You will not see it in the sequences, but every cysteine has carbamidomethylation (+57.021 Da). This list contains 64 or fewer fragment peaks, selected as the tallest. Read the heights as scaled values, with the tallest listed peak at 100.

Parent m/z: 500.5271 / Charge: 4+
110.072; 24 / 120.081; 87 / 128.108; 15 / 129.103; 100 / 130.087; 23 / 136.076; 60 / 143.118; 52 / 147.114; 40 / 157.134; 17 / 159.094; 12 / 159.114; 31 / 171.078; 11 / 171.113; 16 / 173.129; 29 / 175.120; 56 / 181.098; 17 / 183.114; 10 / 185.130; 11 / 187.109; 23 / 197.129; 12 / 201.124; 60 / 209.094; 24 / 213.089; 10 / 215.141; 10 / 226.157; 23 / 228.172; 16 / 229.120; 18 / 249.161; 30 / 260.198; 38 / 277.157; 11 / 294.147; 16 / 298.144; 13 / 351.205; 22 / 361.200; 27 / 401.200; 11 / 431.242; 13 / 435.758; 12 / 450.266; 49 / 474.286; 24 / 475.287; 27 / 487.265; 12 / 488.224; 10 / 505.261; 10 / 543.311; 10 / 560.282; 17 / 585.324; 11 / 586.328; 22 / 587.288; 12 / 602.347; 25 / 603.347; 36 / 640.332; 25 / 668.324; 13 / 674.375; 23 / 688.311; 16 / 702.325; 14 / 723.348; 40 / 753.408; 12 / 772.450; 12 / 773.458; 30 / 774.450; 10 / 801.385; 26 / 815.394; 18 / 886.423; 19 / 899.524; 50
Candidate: VKM(+15.99)PDVDISVPKIEGDLK - probable, 90%
Modifications: oxidation on M3; Formula: C88H151N21O29S; Error: +4.3 ppm; Explained intensity: 26%; Bond coverage: 8 of 17; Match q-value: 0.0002; Residues the ladder does not order: V1-K2, M3-D5, V6-D7, S9-V10, P11-K12, I13-D16
Assignments:
- 129.103: y1-18
- 130.087: y1-17
- 147.114: y1
- 228.172: b2
- 260.198: y2
- 294.147: b5(2+)
- 401.200: b7(2+)
- 450.266: y8(2+)
- 543.311: y10(2+)
- 587.288: b5
- 674.375: y6
- 801.385: b7
- 899.524: y8

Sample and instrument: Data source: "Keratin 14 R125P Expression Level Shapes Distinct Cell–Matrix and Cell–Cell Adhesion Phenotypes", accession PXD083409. The biological source of the sample is Homo sapiens. Recorded for this sample: material: integrin adhesion complexes from keratinocytes; time: 72 h culture; extract: DTBP-crosslinked integrin adhesion complex isolation, in-gel trypsin digestion. For digestion, trypsin was used. What were the spectra measured on? Q Exactive HF.